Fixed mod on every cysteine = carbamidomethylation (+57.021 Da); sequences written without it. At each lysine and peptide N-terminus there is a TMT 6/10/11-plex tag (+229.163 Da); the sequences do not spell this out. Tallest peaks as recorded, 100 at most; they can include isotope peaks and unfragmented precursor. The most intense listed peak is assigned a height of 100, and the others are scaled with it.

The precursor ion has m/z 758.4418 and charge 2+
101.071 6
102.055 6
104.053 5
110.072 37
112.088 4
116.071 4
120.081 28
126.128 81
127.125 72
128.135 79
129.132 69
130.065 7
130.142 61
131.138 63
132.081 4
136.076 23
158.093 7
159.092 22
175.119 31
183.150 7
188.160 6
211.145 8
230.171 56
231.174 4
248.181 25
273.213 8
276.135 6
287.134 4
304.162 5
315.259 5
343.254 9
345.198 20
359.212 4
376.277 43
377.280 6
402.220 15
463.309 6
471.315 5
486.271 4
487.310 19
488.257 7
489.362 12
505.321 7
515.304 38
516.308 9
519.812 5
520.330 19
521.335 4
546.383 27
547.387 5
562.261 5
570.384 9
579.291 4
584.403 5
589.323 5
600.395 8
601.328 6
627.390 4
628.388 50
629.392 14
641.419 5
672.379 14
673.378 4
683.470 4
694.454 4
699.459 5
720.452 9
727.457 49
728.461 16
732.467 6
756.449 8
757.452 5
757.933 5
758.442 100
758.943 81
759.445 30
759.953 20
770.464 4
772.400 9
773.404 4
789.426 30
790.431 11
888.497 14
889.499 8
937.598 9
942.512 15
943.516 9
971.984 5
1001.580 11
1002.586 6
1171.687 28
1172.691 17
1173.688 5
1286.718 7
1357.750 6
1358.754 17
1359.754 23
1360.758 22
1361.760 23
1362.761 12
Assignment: DGLIVPIFQER
Probability correct: 99%
Modifications: only the fixed ones | Calculated monoisotopic mass: 1514.8660 Da | Backbone bonds with an ion: 8 of 10 | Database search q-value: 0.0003 | Protein match: Tissue alpha-L-fucosidase (FUCA1, P04066) | Neutral mass: 1514.869 Da
Fragment annotation: 175.119 -> y(1); 304.162 -> y(2); 579.291 -> y(4); 789.426 -> y(6); 888.497 -> y(7); 1001.580 -> y(8); 1171.687 -> y(10); 345.198 -> b(1); 402.220 -> b(2); 515.304 -> b(3); 628.388 -> b(4); 727.457 -> b(5); 937.598 -> b(7); 158.093 -> y(1)-NH3; 287.134 -> y(2)-NH3; 562.261 -> y(4)-NH3; 772.400 -> y(6)-NH3; 487.310 -> a(3); 600.395 -> a(4); 699.459 -> a(5); 758.442 -> p(2+); 486.271 -> int(PIFQ); 101.071 -> immonium Q; 102.055 -> immonium E; 112.088 -> immonium R-NH3; 120.081 -> immonium F; 230.171 -> whole tag; 126.128 -> reporter; 127.125 -> reporter; 128.135 -> reporter; 129.132 -> reporter; 130.142 -> reporter; 131.138 -> reporter; 231.174 -> whole tag M+1; 516.308 -> b(3) M+1; 629.392 -> b(4) M+1; 728.461 -> b(5) M+1; 758.943 -> p(2+) M+1; 759.445 -> p(2+) M+2; 759.953 -> p(2+) M+3; 773.404 -> y(6)-NH3 M+1; 790.431 -> y(6) M+1; 889.499 -> y(7) M+1; 1002.586 -> y(8) M+1; 1172.691 -> y(10) M+1; 1173.688 -> y(10) M+2

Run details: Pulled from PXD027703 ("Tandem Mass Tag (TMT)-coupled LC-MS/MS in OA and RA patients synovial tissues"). The sample is from Homo sapiens. Quantitative proteomics comparing synovial tissue from rheumatoid arthritis and osteoarthritis patients undergoing joint replacement. Patient samples were pooled into three groups per disease, TMT-labelled, combined into one multiplex and fractionated by high pH reversed phase; each run is one fraction of the mixed sample. The sample: run type: fraction series; material: synovial tissue; mixed groups: rheumatoid arthritis pools and osteoarthritis pools; extract: high pH reversed-phase peptide fraction. Proteins were subjected to digestion with trypsin. MS2 spectra: HCD, acquired on Q Exactive.